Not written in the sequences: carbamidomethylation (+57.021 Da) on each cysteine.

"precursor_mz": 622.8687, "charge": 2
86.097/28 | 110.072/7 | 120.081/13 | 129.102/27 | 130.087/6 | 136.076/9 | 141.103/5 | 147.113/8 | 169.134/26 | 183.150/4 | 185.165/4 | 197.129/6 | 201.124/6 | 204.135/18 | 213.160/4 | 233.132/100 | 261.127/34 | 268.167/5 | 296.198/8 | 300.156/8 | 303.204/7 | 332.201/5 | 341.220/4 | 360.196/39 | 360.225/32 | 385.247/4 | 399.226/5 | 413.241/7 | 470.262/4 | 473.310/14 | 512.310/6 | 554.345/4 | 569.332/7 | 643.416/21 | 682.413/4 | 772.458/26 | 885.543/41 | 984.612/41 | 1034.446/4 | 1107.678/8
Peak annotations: {"Imm-L/I": 86.10, "y1-H2O": 129.10, "y1-NH3": 130.09, "y1": 147.11, "int IV-CO": 185.17, "b2-CH4SO": 197.13, "y2": 204.14, "int IV": 213.16, "a2": 233.13, "b2": 261.13, "b3-CH4SO": 296.20, "int IEG": 300.16, "y3": 303.20, "a3": 332.20, "int GLIG": 341.22, "b3": 360.20, "y4": 360.23, "int VIEG": 399.23, "int IEGL": 413.24, "y5": 473.31, "y7": 643.42, "y10": 984.61}
First choice: M[Oxidation]IVIEGLIGVGK
P(correct): 99%
Modified residues: oxidation on M1
Formula: C56H101N13O16S
Calculated mass: 1243.7210 Da
Precursor error: +1.5 ppm
Matched intensity: 70%
Backbone bonds with an ion: 8 of 11

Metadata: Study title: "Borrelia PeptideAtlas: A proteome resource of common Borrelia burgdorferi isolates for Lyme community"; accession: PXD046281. The sample was sourced from Borreliella burgdorferi. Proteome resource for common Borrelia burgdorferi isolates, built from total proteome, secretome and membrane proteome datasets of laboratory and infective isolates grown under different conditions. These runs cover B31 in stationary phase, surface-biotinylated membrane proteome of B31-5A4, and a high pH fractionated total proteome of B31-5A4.